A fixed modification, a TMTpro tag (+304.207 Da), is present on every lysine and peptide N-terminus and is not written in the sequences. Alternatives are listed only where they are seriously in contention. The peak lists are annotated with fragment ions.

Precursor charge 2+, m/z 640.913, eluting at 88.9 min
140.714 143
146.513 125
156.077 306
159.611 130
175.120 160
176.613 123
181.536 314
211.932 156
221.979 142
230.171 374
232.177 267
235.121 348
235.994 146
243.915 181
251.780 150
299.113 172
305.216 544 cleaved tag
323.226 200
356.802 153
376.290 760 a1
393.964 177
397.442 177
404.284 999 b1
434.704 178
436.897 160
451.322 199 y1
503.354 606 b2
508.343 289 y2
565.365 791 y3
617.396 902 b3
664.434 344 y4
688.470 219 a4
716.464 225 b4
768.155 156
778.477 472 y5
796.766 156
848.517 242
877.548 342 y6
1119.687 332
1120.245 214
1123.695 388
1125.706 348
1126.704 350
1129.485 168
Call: VVNVGGK
Confidence: confident
PTMs: only the fixed ones; Calculated monoisotopic mass: 1279.8109 Da; Intensity explained: 50%; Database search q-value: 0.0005

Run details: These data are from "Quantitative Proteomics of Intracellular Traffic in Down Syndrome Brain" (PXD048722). The sample under study is from Mus musculus. Sample conditions: strain: Ts65Dn x B6C3F1 offspring; material: cerebral cortex synaptic fraction; extract: Triton-insoluble synaptic fraction. Digestion: trypsin. The data come from Orbitrap Fusion.